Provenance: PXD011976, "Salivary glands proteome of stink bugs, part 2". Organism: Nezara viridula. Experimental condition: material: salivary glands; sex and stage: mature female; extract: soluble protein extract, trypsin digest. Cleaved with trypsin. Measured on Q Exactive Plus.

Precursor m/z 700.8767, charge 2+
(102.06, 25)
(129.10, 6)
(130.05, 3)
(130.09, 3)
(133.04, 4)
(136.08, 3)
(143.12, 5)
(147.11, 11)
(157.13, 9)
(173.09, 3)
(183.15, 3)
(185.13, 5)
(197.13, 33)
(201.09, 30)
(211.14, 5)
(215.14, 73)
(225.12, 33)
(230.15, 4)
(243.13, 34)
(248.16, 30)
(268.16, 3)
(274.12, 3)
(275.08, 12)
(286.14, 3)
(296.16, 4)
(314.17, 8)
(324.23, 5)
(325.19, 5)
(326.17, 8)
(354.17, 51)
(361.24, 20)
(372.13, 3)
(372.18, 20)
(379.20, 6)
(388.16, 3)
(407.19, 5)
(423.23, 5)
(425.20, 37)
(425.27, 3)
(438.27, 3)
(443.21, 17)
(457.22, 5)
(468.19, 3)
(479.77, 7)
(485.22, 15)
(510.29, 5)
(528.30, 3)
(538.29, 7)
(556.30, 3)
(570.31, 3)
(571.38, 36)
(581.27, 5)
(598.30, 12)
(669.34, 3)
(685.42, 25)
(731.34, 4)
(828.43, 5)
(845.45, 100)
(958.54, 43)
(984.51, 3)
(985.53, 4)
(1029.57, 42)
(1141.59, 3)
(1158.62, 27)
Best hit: ELEAIC[Carbamidomethyl]NPIITK (prob. 99%)
Modifications: carbamidomethylation on C6; Formula: C61H105N15O20S; Theoretical neutral mass: 1399.7381 Da; Error: +0.5 ppm; Bonds covered: 9 of 11; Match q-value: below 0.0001; Protein's organism: Nezara viridula; Residues the ladder does not order: E1-L2, P8-I9
Explained peaks:
102.06 a1
129.10 y1-H2O
130.09 y1-NH3
133.04 imm C(cam)
147.11 y1
157.13 internal AI-CO
173.09 internal EA-CO
183.15 internal PI-CO
185.13 internal AI
201.09 internal EA
211.14 internal PI
215.14 a2
225.12 b2-H2O
230.15 y2-H2O
243.13 b2
248.16 y2
274.12 internal IC[Carbamidomethyl]
275.08 internal C[Carbamidomethyl]N
296.16 internal LEA-H2O
314.17 internal LEA
324.23 internal PII
325.19 internal NPI
354.17 b3-H2O
361.24 y3
372.13 internal C[Carbamidomethyl]NP
372.18 b3
388.16 internal IC[Carbamidomethyl]N
423.23 y7²⁺
425.20 b4-H2O
425.27 internal PIIT
438.27 internal NPII
443.21 b4
479.77 y8²⁺
485.22 internal IC[Carbamidomethyl]NP
528.30 a5
538.29 b5-H2O
556.30 b5
571.38 y5
685.42 y6
828.43 y7-NH3
845.45 y7
958.54 y8
1029.57 y9
1141.59 y10-NH3
1158.62 y10